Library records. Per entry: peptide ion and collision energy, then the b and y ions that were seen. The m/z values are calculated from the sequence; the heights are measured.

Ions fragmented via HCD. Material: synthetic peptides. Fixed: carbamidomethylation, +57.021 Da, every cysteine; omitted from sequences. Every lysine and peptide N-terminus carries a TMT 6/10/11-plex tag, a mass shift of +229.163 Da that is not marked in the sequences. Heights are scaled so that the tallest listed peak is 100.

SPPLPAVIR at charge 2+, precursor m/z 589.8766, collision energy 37
862.55: 100 <y8>
317.20: 78 <b1>
175.12: 48 <y1>
624.39: 45 <b4>
765.50: 27 <y7>
431.78: 25 <y8²⁺>
792.48: 24 <b6>
555.36: 23 <y5>
891.55: 16 <b7>
1004.63: 9 <b8>
288.20: 6 <y2>
668.45: 4 <y6>
278.18: 3 <y5²⁺>
383.25: 3 <y7²⁺>
414.26: 3 <b2>
387.27: 2 <y3>
458.31: 1 <y4>
511.31: 1 <b3>

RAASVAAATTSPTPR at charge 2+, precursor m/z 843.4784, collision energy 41
175.12: 100 <y1>
272.17: 89 <y2>
428.76: 89 <b7²⁺>
464.28: 84 <b8²⁺>
386.27: 78 <b1>
1300.69: 68 <y14>
514.81: 43 <b9²⁺>
927.56: 41 <b8>
470.27: 38 <y4>
972.51: 35 <y10>
1216.68: 35 <b11>
557.30: 32 <y5>
1158.61: 30 <y12>
1229.65: 30 <y13>
856.52: 27 <b7>
565.33: 24 <b10²⁺>
785.48: 24 <b6>
901.47: 22 <y9>
1071.58: 22 <y11>
457.31: 19 <b2>
1129.65: 19 <b10>
658.35: 14 <y6>
1028.60: 14 <b9>

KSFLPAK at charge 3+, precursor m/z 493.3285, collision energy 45
544.37: 100 <y3>
376.28: 88 <y1>
411.27: 51 <b3²⁺>
337.73: 49 <b2²⁺>
447.31: 44 <y2>
821.53: 17 <b3>
587.43: 16 <b1>
674.46: 16 <b2>
467.81: 14 <b4²⁺>
294.22: 13 <b1²⁺>
657.45: 13 <y4>
891.55: 8 <y6>
516.34: 6 <b5²⁺>
934.61: 6 <b4>
272.69: 5 <y3²⁺>
804.52: 4 <y5>
329.23: 2 <y4²⁺>
402.76: 2 <y5²⁺>
551.85: 2 <b6²⁺>

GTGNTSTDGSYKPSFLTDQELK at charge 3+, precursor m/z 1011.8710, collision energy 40
376.28: 100 <y1>
963.46: 72 <b8>
489.36: 54 <y2>
746.46: 44 <y4>
559.30: 40 <b4>
287.19: 30 <b1>
388.24: 23 <b2>
660.35: 23 <b5>
618.40: 21 <y3>
962.54: 21 <y6>
445.26: 20 <b3>
1107.51: 20 <b10>
1406.77: 20 <y10>
861.49: 17 <y5>
1270.57: 16 <b11>
814.42: 15 <b12²⁺>
1020.48: 11 <b9>
1075.62: 11 <y7>
848.43: 10 <b7>
906.46: 5 <b14²⁺>
1222.69: 5 <y8>
1309.72: 4 <y9>
1036.08: 2 <y14²⁺>
1144.58: 2 <b18²⁺>

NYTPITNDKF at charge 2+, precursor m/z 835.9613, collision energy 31
1063.60: 100 <y7>
523.34: 64 <y2>
608.32: 64 <b3>
1148.58: 41 <b8>
507.28: 36 <b2>
344.21: 27 <b1>
818.46: 27 <b5>
753.42: 23 <b9²⁺>
853.46: 23 <y5>
1164.65: 23 <y8>
1327.71: 18 <y9>
752.41: 14 <y4>
638.37: 9 <y3>
966.55: 9 <y6>
919.51: 5 <b6>

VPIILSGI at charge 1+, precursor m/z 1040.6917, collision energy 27
329.24: 100 <b1>
712.46: 69 <y7>
652.46: 64 <b4>
765.54: 61 <b5>
852.58: 36 <b6>
539.38: 33 <b3>
909.60: 12 <b7>
502.32: 5 <y5>
389.24: 4 <y4>
426.29: 4 <b2>
276.16: 2 <y3>

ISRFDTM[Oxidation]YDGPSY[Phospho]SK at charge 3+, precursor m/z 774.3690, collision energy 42
424.75: 100 <b5²⁺>
463.31: 67 <y2>
376.28: 56 <y1>
947.44: 37 <y6>
343.25: 27 <b1>
793.37: 24 <y4>
706.34: 23 <y3>
293.70: 21 <b3²⁺>
445.71: 18 <y5²⁺>
848.48: 18 <b5>
475.27: 14 <b6²⁺>
430.29: 13 <b2>
890.42: 13 <y5>
687.83: 7 <b9²⁺>
586.39: 6 <b3>
397.19: 4 <y4²⁺>
474.23: 4 <y6²⁺>
1062.47: 4 <y7>
367.23: 3 <b4²⁺>

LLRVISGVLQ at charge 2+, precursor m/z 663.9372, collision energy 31
590.90: 100 <b9²⁺>
147.08: 66 <y1>
534.36: 58 <b8²⁺>
260.16: 55 <y2>
1067.71: 15 <b8>
1180.80: 13 <b9>
484.83: 9 <b7²⁺>
343.25: 8 <b1>
412.80: 7 <b5²⁺>
456.32: 5 <b6²⁺>
968.65: 3 <b7>
984.62: 3 <y9>
503.28: 2 <y5>
612.44: 2 <b3>
824.59: 2 <b5>
416.25: 1 <y4>
871.54: 1 <y8>
911.62: 1 <b6>

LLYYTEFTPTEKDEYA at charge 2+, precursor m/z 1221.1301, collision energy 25
619.40: 100 <b3>
1181.59: 85 <y8>
782.46: 79 <b4>
1260.67: 73 <b8>
1030.55: 67 <b13²⁺>
1176.61: 54 <b15²⁺>
1159.62: 43 <b7>
1282.64: 42 <y9>
1012.56: 39 <b6>
883.51: 35 <b5>
1095.07: 35 <b14²⁺>
854.45: 26 <y5>
1429.70: 26 <y10>
456.34: 18 <b2>
1659.80: 18 <y12>
973.04: 16 <b12²⁺>
1558.75: 16 <y11>
1822.86: 13 <y13>

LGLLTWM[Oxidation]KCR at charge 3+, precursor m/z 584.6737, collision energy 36
513.36: 100 <b3>
626.44: 93 <b4>
727.49: 90 <b5>
175.12: 60 <y1>
343.25: 45 <b1>
400.28: 31 <b2>
346.71: 21 <y3²⁺>
705.38: 19 <y9²⁺>
789.45: 17 <b9²⁺>
335.15: 12 <y2>
692.41: 12 <y3>
913.57: 12 <b6>
620.33: 7 <y7²⁺>
1025.52: 2 <y5>
1126.57: 2 <y6>

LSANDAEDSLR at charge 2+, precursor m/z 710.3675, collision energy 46
175.12: 100 <y1>
375.24: 84 <y3>
730.39: 58 <b5>
343.25: 35 <b1>
430.29: 34 <b2>
690.34: 30 <y6>
501.32: 20 <b3>
615.37: 18 <b4>
490.26: 16 <y4>
288.20: 12 <y2>
801.43: 10 <b6>
1045.50: 7 <b8>
1077.48: 4 <y10>
805.37: 3 <y7>
930.47: 3 <b7>
619.30: 2 <y5>
990.45: 2 <y9>
919.41: 1 <y8>